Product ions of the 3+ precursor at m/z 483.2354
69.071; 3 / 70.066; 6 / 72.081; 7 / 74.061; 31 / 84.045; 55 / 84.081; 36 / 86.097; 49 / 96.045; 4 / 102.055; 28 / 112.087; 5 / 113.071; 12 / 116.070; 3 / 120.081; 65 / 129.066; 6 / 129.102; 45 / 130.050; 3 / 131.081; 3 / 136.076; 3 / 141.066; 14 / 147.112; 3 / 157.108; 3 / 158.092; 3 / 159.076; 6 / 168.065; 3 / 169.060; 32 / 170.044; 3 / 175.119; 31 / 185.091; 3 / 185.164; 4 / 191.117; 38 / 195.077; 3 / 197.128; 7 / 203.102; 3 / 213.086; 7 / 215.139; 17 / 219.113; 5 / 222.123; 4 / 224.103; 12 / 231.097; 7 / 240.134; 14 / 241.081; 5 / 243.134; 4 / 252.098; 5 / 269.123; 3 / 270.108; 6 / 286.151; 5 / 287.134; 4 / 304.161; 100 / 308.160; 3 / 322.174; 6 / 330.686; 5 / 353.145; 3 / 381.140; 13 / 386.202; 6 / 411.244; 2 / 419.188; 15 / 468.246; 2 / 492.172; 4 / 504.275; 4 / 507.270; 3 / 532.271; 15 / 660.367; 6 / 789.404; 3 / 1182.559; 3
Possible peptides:
1) EGTEEIEKLDER (prob. 0.99)
PTMs: none | Formula: C59H98N16O26 | Precursor mass error: +0.4 ppm | Backbone bonds with an ion: 6 of 11 | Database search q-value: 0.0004 | Protein: DNA-directed RNA polymerase subunit beta' (rpoC, A0A0B6AHY8) | Location: 831-842 | Taxon: Priestia megaterium
Labelled peaks: imm(T) 74.06 | imm(E-H2O) 84.05 | imm(K-NH3) 84.08 | imm(L/I) 86.10 | a1 102.06 | imm(R-NH3) 112.09 | y1-H2O 157.11 | y1-NH3 158.09 | a2 159.08 | b2-H2O 169.06 | y1 175.12 | b3-H2O 270.11 | y2-H2O 286.15 | y2-NH3 287.13 | y2 304.16 | y5-NH3^2 322.17 | y5^2 330.69 | y6-H2O^2 386.20 | y3 419.19 | y8-H2O^2 507.27 | y4 532.27 | y5 660.37 | y6 789.40

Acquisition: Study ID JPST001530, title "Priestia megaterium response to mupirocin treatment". The sample originates from Priestia megaterium NBRC 15308 = ATCC 14581. Experimental condition: strain: NBRC 15308 (ATCC 14581). The peptides come from proteins digested with trypsin. The instrument used was Q Exactive.